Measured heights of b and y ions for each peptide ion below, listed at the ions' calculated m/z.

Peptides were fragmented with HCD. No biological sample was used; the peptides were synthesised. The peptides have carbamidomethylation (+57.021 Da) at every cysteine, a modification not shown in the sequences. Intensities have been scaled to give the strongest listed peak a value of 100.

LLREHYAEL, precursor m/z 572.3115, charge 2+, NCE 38
132.102 11 = y1
325.193 34 = b5²⁺
383.277 4 = b3
406.724 29 = b6²⁺
442.243 20 = b7²⁺
506.764 5 = b8²⁺
512.319 10 = b4
649.378 100 = b5
812.441 12 = b6
883.478 8 = b7
1012.521 5 = b8
1030.532 5 = y8

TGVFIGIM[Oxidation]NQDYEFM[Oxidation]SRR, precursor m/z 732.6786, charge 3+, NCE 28
159.076 10 = b2
175.119 2 = y1
258.145 26 = b3
356.682 1 = y5²⁺
405.213 13 = b4
502.735 4 = y7²⁺
518.297 3 = b5
560.248 1 = y8²⁺
575.319 1 = b6
624.277 1 = y9²⁺
681.299 3 = y10²⁺
712.356 1 = y5
754.816 12 = y11²⁺
811.359 10 = y12²⁺
839.869 100 = y13²⁺
896.411 42 = y14²⁺
969.945 46 = y15²⁺
1004.462 4 = y7
1019.480 4 = y16²⁺
1047.990 2 = y17²⁺

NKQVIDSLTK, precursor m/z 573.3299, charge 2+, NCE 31
147.113 28 = y1
243.145 43 = b2
248.160 27 = y2
361.245 8 = y3
371.204 32 = b3
448.277 35 = y4
452.261 5 = y8²⁺
470.272 15 = b4
516.308 32 = y9²⁺
563.304 27 = y5
583.356 5 = b5
676.388 46 = y6
698.383 9 = b6
775.456 88 = y7
785.415 6 = b7
898.499 4 = b8
903.515 100 = y8
999.547 4 = b9

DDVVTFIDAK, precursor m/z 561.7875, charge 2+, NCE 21
147.113 2 = y1
218.150 5 = y2
231.061 23 = b2
330.130 69 = b3
333.177 7 = y3
397.226 2 = y7²⁺
429.198 27 = b4
446.261 5 = y4
446.761 7 = y8²⁺
530.246 7 = b5
593.329 19 = y5
677.314 2 = b6
694.377 100 = y6
790.398 2 = b7
793.445 88 = y7
892.514 18 = y8

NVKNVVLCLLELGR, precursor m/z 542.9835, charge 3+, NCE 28
175.119 3 = y1
214.119 7 = b2
232.140 13 = y2
278.166 1 = b5²⁺
294.179 6 = y5²⁺
327.700 11 = b6²⁺
342.214 4 = b3
345.224 28 = y3
350.721 3 = y6²⁺
384.242 9 = b7²⁺
430.737 14 = y7²⁺
456.257 8 = b4
464.258 17 = b8²⁺
474.267 77 = y4
487.279 6 = y8²⁺
520.800 7 = b9²⁺
555.325 40 = b5
577.342 2 = b10²⁺
587.351 100 = y5
641.863 1 = b11²⁺
654.393 43 = b6
698.405 1 = b12²⁺
700.435 61 = y6
707.416 11 = y12²⁺
767.477 26 = b7
860.466 49 = y7
927.508 21 = b8
973.550 29 = y8
1040.592 11 = b9
1072.618 1 = y9
1282.719 1 = b11
1285.730 1 = y11

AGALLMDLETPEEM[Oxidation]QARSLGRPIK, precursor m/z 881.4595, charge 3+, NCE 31
129.066 14 = b2
147.113 19 = y1
200.103 72 = b3
313.187 75 = b4
357.250 6 = y3
426.271 30 = b5
557.312 9 = b6
636.864 9 = y11²⁺
672.339 14 = b7
701.385 17 = y12²⁺
814.433 62 = y14²⁺
864.957 54 = y15²⁺
914.465 6 = b9
929.478 56 = y16²⁺
986.020 60 = y17²⁺
1043.533 82 = y18²⁺
1109.054 100 = y19²⁺
1112.566 5 = b11
1165.596 45 = y20²⁺